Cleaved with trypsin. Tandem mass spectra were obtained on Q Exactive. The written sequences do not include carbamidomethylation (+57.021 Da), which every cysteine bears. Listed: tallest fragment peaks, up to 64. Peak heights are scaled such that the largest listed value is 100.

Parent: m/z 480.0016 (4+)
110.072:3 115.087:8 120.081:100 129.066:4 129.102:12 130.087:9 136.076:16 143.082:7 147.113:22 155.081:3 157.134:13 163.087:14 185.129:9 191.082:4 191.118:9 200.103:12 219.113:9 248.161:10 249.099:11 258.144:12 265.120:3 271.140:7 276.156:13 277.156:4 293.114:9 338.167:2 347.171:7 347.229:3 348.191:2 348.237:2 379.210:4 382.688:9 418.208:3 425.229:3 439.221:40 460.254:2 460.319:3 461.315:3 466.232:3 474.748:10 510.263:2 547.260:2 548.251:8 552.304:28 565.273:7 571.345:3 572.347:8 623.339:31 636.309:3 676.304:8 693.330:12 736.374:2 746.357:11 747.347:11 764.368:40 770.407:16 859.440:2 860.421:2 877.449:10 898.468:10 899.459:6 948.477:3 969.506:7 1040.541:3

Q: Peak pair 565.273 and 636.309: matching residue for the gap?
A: The spacing of 71.036 matches alanine (A), whose residue mass is 71.037.

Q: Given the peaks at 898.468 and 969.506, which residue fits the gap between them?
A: The gap comes to 71.038. The residue that fits is alanine (A), residue mass 71.037.

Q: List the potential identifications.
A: QHLGEAGALAAGAFALYEK
Match probability: 99%

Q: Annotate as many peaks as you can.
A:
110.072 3 imm. H
115.087 8 internal AA-CO
120.081 100 imm. F
129.066 4 internal AG
129.102 12 y1-H2O
130.087 9 y1-NH3
136.076 16 imm. Y
143.082 7 internal AA
147.113 22 y1
155.081 3 none
157.134 13 internal AL-CO
163.087 14 none
185.129 9 internal AL
191.082 4 none
191.118 9 internal AF-CO
200.103 12 internal AGA
219.113 9 internal AF
248.161 10 none
249.099 11 b2-NH3
258.144 12 y2-H2O
265.120 3 internal YE-CO
271.140 7 internal AAGA
276.156 13 y2
277.156 4 internal LY
293.114 9 internal YE
338.167 2 b7-H2O++
347.171 7 b7++
347.229 3 none
348.191 2 internal ALY
348.237 2 none
379.210 4 b3
382.688 9 b8++
418.208 3 none
425.229 3 none
439.221 40 y3
460.254 2 none
460.319 3 none
461.315 3 none
466.232 3 b10-NH3++
474.748 10 b10++
510.263 2 b11++
547.260 2 b5-H2O
548.251 8 b5-NH3
552.304 28 y4
565.273 7 b5
571.345 3 none
572.347 8 none
623.339 31 y5
636.309 3 b6
676.304 8 b7-NH3
693.330 12 b7
736.374 2 a8
746.357 11 b8-H2O
747.347 11 b8-NH3
764.368 40 b8
770.407 16 y6
859.440 2 b9-H2O
860.421 2 b9-NH3
877.449 10 b9
898.468 10 y8
899.459 6 none
948.477 3 none
969.506 7 y9
1040.541 3 y10